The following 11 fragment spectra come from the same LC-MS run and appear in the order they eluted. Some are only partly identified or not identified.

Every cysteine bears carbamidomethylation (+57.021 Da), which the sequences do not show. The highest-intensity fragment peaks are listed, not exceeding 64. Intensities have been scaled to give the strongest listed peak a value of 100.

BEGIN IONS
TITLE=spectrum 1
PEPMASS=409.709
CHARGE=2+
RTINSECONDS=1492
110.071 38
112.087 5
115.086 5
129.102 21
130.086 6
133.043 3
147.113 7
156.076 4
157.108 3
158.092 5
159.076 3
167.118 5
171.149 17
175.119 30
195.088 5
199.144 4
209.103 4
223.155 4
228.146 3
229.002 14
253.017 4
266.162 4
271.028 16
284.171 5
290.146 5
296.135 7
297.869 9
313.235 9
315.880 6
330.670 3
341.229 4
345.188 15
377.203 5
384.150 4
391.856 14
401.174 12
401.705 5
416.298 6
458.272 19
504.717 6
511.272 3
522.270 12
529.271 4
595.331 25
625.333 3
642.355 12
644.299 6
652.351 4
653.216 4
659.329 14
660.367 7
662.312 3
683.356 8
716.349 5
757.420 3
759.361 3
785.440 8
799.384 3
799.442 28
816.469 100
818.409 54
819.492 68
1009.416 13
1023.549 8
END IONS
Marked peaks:
parent	818.41
y1	175.12
y3-H2O	401.17
b6	644.30
immonium R-NH3	112.09
y1-NH3	158.09
y2	290.15
b5	529.27
y6	662.31
y1-H2O	157.11
Peptide: RGVSEDR [0.85]
Matched intensity: 17% | Backbone bonds with an ion: 3 of 6

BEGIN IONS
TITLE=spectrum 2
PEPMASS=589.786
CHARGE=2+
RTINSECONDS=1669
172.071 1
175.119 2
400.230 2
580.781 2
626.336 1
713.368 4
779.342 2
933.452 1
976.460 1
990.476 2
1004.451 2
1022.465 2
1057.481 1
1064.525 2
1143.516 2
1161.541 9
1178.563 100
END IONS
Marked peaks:
parent	1178.56
y6-NH3	713.37
y3	400.23
y9-NH3	990.48
parent-H2O++	580.78
b10	1004.45
y10	1064.53
b8	779.34
y1	175.12
y8-NH3	933.45
y5-NH3	626.34
b2	172.07
a10	976.46
Peptide: NGGGYSSRPQR [0.90]
Matched intensity: 90% | Backbone bonds with an ion: 4 of 10

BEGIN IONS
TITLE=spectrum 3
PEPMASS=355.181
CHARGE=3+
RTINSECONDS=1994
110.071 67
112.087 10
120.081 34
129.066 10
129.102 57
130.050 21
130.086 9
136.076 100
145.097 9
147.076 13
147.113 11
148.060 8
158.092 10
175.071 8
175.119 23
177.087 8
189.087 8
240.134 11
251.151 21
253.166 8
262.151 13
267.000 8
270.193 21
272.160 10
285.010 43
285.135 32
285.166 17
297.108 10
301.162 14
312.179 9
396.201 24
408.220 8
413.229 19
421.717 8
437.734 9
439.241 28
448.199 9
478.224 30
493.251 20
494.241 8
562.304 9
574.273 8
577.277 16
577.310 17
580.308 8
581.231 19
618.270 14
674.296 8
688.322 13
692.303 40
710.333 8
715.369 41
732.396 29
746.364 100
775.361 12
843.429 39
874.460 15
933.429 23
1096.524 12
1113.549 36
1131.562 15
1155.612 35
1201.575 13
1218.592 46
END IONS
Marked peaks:
immonium F	120.08
y4	478.22
b4	439.24
y1	175.12
b2	285.17
y2	262.15
y1-NH3	158.09
immonium R-NH3	112.09
Peptide: RQPGFSESR [0.90]
Matched intensity: 12% | Backbone bonds with an ion: 5 of 8

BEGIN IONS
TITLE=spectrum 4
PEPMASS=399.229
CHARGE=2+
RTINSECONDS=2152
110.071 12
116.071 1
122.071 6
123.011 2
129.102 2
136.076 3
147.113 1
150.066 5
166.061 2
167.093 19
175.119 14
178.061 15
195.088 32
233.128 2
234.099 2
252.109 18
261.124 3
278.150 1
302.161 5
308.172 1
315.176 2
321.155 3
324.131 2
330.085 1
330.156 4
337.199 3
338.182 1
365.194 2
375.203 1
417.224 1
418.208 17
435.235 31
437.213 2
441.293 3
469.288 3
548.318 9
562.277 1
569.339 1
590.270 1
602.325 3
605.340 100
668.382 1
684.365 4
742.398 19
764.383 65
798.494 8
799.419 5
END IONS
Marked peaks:
immonium H	110.07
y6	684.37
y1-H2O	129.10
b4	437.21
y1	147.11
y5	569.34
Peptide: IDAHLTK [0.90]
Matched intensity: 5% | Backbone bonds with an ion: 4 of 6
Another precursor seems to contribute: GHGIPYR/2 at m/z 400.21, with y1 175.12, b2 195.09, b3 252.11, y2 338.18, b4 365.19, y3 435.24, y4 548.32, y5 605.34, y6 742.40

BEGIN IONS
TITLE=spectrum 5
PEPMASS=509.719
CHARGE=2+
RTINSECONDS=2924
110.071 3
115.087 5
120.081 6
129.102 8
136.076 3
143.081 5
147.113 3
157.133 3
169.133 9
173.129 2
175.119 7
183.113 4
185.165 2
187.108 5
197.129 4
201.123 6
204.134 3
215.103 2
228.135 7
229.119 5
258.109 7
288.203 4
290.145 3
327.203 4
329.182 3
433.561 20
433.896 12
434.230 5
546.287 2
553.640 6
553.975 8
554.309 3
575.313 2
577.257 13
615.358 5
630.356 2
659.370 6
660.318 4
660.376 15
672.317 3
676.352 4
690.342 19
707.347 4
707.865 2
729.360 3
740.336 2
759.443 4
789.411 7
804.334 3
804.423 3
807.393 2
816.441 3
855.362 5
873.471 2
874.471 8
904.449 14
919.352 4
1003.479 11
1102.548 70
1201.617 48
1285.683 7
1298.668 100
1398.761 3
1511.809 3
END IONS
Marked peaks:
y1	175.12
immonium F	120.08
y7-CH4SO	855.36
a2	187.11
y7	919.35
y6	804.33
immonium Y	136.08
y6-CH4SO	740.34
b2	215.10
Peptide: VDGM(ox)DYFR [0.90]
Matched intensity: 7% | Backbone bonds with an ion: 3 of 7
Another precursor seems to contribute: LDPVVGREDEIER/3 at m/z 509.60, with b2 229.12, y4 546.29, y8 1003.48, y9 1102.55, y10 1201.62, y11 1298.67

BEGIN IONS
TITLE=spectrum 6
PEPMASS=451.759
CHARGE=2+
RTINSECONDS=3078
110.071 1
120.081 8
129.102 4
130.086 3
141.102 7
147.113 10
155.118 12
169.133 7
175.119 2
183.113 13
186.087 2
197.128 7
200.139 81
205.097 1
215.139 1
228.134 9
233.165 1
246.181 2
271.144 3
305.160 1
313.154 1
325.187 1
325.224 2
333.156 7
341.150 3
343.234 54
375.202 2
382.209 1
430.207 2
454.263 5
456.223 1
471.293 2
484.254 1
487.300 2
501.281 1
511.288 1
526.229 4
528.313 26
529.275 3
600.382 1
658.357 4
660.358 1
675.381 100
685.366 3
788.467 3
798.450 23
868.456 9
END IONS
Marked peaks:
y6	675.38
a2	200.14
y3	343.23
y5	528.31
y1	147.11
b2	228.13
immonium F	120.08
internal PV-CO	169.13
internal FGQ	333.16
internal PV	197.13
y4-NH3	454.26
y1-H2O	129.10
y6-NH3	658.36
y1-NH3	130.09
y7	788.47
internal FGQP	430.21
y2	246.18
b3	375.20
y4	471.29
y3-H2O	325.22
internal GQ	186.09
internal FG	205.10
internal GQPV	382.21
internal QPV	325.19
y5-NH3	511.29
Peptide: NIFGQPVK [0.99]
Matched intensity: 78% | Backbone bonds with an ion: 7 of 7

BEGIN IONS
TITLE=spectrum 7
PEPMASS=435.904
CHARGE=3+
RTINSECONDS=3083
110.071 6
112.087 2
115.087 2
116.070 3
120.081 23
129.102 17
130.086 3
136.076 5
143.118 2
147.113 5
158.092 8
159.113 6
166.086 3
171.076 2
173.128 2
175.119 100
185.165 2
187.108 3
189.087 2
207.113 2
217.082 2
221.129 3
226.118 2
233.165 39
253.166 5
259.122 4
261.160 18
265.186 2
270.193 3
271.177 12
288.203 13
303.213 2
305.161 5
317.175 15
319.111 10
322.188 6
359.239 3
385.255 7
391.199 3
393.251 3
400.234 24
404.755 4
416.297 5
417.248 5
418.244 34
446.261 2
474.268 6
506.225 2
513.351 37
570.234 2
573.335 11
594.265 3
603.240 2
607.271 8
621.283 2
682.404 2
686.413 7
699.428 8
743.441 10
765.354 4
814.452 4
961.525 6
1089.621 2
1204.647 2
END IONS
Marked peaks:
y4	513.35
immonium F	120.08
y1-H2O	129.10
y5	699.43
b5	607.27
y7	961.53
y3	416.30
y1	147.11
y6	814.45
y1-NH3	130.09
internal DKF	391.20
immonium R-NH3	112.09
a2	189.09
y9	1204.65
internal DKFD	506.23
y5-NH3	682.40
b2	217.08
y2	303.21
y8	1089.62
Peptide: TDKFDWPIRK [0.99]
Matched intensity: 25% | Backbone bonds with an ion: 9 of 9

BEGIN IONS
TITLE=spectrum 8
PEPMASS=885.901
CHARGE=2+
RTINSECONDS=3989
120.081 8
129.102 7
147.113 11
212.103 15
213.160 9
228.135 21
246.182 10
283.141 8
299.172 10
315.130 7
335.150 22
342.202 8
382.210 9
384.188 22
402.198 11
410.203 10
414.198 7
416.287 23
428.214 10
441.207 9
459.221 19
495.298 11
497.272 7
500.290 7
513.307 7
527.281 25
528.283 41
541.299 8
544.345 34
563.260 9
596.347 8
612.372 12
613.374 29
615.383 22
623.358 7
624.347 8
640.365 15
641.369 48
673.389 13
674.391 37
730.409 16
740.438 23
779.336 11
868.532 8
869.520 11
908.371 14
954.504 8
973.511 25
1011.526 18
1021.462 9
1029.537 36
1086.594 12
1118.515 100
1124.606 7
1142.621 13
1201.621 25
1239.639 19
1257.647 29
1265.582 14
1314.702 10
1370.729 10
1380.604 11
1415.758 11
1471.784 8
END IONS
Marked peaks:
y9	1118.52
y2	335.15
b2	228.14
y10	1265.58
y7	908.37
y6	779.34
y11	1380.60
y8	1021.46
y4	563.26
immonium F	120.08
Peptide: LNYDFPIETDLDCR [0.99]
Matched intensity: 21% | Backbone bonds with an ion: 9 of 13

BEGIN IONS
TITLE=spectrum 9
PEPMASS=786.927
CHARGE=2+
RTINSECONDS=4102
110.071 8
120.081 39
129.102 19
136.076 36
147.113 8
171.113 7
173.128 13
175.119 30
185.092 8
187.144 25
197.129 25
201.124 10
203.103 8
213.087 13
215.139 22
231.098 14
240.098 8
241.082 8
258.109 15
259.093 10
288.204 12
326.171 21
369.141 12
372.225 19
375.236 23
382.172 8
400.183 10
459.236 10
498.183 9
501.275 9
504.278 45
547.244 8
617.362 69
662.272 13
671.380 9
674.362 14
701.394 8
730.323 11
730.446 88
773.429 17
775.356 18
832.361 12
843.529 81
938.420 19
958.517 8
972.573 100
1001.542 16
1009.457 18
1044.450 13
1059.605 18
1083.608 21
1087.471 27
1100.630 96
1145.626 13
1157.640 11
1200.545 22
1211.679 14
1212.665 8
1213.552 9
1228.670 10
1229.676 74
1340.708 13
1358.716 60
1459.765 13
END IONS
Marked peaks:
y8	972.57
y9	1100.63
y6	730.45
y7	843.53
y10	1229.68
y5	617.36
y11	1358.72
y4	504.28
y1	175.12
a2	187.14
b2-H2O	197.13
y3	375.24
b2	215.14
y9-NH3	1083.61
b3-H2O	326.17
internal EQ	258.11
internal TE	231.10
y12	1459.77
y11-H2O	1340.71
internal TE-H2O	213.09
internal SL-CO	173.13
y2	288.20
b6	730.32
internal EE	259.09
internal SL	201.12
internal EE-H2O	241.08
internal EQ-H2O	240.10
internal TE-CO	203.10
Peptide: LTEEQELLLESLR [0.50]; else LTEEQELLIESLR [0.50]
Leucine and isoleucine cannot be told apart here.

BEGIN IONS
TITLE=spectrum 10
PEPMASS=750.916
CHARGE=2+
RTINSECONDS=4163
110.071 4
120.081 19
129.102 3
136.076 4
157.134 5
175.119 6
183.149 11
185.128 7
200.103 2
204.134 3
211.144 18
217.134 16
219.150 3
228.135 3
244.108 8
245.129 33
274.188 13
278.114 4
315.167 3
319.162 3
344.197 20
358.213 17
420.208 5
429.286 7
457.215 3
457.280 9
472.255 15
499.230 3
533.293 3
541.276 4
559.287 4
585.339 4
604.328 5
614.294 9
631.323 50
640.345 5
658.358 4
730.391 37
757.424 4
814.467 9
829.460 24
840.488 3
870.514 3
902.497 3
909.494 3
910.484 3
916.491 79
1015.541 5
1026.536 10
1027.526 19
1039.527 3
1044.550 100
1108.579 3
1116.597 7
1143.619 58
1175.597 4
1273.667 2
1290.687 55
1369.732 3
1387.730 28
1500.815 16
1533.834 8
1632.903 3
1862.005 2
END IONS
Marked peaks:
y9	1044.55
y8	916.49
y10	1143.62
y11	1290.69
y5	631.32
y6	730.39
internal PF	245.13
y12	1387.73
y7	829.46
internal PFV	344.20
immonium F	120.08
y9-NH3	1027.53
b2	211.14
b3	358.21
internal PF-CO	217.13
parent	1500.82
internal PFVQ	472.26
y2	274.19
a2	183.15
y9-H2O	1026.54
y5-NH3	614.29
b4	457.28
a4	429.29
y1	175.12
b5	585.34
internal PFVQS	559.29
internal PFVQSV	658.36
internal VQS	315.17
b8	870.51
y12-H2O	1369.73
internal VQ	228.14
y11-NH3	1273.67
Peptide: IPFVQSVVPMEVR [0.99]
Matched intensity: 84% | Backbone bonds with an ion: 10 of 12

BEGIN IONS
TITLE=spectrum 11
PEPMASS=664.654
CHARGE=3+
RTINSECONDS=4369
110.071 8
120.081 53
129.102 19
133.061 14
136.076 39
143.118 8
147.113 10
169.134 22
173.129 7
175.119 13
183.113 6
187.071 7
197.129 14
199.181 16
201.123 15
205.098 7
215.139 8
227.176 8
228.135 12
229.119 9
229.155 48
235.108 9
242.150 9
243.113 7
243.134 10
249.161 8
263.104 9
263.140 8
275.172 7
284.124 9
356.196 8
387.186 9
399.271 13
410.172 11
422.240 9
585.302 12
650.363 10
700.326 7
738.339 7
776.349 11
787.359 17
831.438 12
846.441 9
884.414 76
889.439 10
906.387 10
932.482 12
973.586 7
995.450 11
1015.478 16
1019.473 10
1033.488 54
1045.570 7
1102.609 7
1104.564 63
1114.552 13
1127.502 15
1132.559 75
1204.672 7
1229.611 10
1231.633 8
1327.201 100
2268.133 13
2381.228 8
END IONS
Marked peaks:
y8	884.41
immonium F	120.08
immonium Y	136.08
y1-H2O	129.10
y7	787.36
y10	1127.50
y2-NH3	201.12
y5	585.30
y9-NH3	995.45
internal DFF	410.17
y1	147.11
y4	422.24
y3	275.17
y6	700.33
Peptide: GSLDFFVVDQPSDYFGAK [0.90]
Matched intensity: 28% | Backbone bonds with an ion: 8 of 17

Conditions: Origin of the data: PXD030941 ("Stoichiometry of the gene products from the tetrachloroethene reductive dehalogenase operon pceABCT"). Sonication lysis, ultracentrifugation into soluble and membrane fractions, RapiGest, reduction/alkylation, Trypsin/LysC digestion, C18 stage tip; nanoLC C18 150 min gradient on Orbitrap Exploris 480, DDA top10 HCD. Peptides were generated by digestion with trypsin. What were the spectra measured on? Orbitrap Exploris 480.